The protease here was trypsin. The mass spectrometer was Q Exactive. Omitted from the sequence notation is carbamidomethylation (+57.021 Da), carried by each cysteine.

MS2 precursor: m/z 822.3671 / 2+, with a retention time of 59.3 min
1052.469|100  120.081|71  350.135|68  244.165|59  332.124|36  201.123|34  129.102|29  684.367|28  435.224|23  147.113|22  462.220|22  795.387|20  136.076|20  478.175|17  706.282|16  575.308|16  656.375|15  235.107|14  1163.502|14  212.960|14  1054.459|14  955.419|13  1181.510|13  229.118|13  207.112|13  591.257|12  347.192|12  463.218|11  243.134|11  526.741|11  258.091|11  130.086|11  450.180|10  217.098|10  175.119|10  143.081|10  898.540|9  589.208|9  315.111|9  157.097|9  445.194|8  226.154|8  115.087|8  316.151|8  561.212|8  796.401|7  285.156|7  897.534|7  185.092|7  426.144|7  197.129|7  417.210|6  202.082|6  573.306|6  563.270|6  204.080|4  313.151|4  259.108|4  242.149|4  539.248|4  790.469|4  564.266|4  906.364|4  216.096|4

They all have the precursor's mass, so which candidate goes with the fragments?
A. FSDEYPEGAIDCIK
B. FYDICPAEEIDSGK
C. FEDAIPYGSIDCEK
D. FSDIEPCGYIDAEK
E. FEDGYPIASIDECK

Pick D, FSDIEPCGYIDAEK. The counts of b and y ions that match are 3 for A, 2 for B, 1 for C, 14 for D and 1 for E.

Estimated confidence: 0.99
Identified fragments: y1 147.113, y3 347.192, y4 462.220, y5 575.308, y7 795.387, y8 955.419, y9 1052.469, y9++ 526.741, y10 1181.510, y10++ 591.257, b2 235.107, b3 350.135, b4 463.218, b8 906.364, y1-H2O 129.102, y1-NH3 130.086, y4-NH3 445.194, y10-H2O 1163.502, b2-H2O 217.098, b3-H2O 332.124, a2 207.112, a4 435.224, int(DI-CO) 201.123, int(DI) 229.118, int(IE) 243.134, int(PC) 258.091, int(PCG) 315.111, int(SDI) 316.151, int(PCGY) 478.175, int(PCGYID) 706.282, imm(F) 120.081, imm(Y) 136.076